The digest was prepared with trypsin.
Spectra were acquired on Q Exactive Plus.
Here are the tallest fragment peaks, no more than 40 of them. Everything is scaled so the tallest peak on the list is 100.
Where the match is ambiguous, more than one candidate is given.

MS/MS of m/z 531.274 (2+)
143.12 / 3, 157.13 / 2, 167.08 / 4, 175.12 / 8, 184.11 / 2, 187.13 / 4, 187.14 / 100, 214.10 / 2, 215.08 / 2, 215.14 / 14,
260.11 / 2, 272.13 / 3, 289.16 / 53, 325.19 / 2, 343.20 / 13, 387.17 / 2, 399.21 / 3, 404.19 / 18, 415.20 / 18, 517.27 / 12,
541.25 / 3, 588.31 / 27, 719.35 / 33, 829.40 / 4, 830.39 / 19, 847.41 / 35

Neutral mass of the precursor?
First m/z − 1.00728, then × 2: 1060.533 Da.

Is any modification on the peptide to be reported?
Nope.

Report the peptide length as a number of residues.
Residue count: 9.

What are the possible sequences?
TIQMAIDNR (0.99)

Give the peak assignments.
y1 +R (175.12) | y2 +N (289.16) | y3 +D (404.19) | y4 +I (517.27) | y5 +A (588.31) | y6 +M (719.35) | y7 +Q (847.41) | b2 +TI (215.14) | b3 +Q (343.20) | y2-17 (272.13) | y3-17 (387.17) | y7-18 (829.40) | y7-18^2+ (415.20) | b3-18 (325.19) | a2 (187.14) | QM internal (260.11)

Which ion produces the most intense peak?
Identity of m/z 187.14: a2 - the first 2 residues (TI), charge 1+, minus CO.

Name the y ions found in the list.
y1, y2, y3, y4, y5, y6 and y7.

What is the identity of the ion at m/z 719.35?
The peak at m/z 719.35 comes from y6, that is, the last 6 residues (MAIDNR), charge 1+.